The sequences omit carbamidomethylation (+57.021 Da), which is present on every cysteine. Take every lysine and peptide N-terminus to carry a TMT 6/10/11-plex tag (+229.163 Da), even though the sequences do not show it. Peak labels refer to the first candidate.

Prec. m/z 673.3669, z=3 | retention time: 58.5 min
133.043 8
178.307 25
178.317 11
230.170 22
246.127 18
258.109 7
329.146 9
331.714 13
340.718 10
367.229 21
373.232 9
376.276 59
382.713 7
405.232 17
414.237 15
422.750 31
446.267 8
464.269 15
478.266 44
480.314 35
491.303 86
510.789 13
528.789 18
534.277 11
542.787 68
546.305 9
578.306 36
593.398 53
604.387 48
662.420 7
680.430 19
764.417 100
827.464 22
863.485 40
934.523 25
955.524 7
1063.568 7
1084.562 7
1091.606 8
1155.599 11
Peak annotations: 133.04 (Imm-C(cam)), 230.17 (tag ion), 258.11 (int(QE)), 329.15 (int(QEA)), 331.71 (b4-H2O(2+)), 340.72 (b4(2+)), 367.23 (b1), 376.28 (y1), 382.71 (y4(2+)), 405.23 (b5-H2O(2+)), 414.24 (b5(2+)), 478.27 (b6(2+)), 480.31 (b2), 491.30 (y2), 534.28 (b7-NH3(2+)), 542.79 (b7(2+)), 578.31 (b8(2+)), 593.40 (b3), 604.39 (y3), 662.42 (b4-H2O), 680.43 (b4), 764.42 (y4), 827.46 (b5), 863.49 (y5), 934.52 (y6), 955.52 (b6), 1063.57 (y7), 1084.56 (b7), 1091.61 (b8-CH4SO), 1155.60 (b8)
Candidate: HLLSM(+15.99)QEAVCIDK (prob. 0.99)
Calculated monoisotopic mass: 2017.0742 Da
Matched intensity: 84%
Bonds covered: 12 of 12
Measured neutral mass: 2017.079 Da

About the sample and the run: Sample organism: Arabidopsis thaliana. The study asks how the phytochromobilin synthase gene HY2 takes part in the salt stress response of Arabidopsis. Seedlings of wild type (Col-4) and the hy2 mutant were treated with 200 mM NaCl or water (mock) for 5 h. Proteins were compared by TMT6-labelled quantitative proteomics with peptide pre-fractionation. Recorded for this sample: strain: Col-4; material: seedlings; genotype: wild type; medium: half-strength Murashige and Skoog, 1% sucrose, agar; fraction: 5. The digesting enzyme was trypsin. Instrument and fragmentation method: Orbitrap Fusion Lumos, HCD.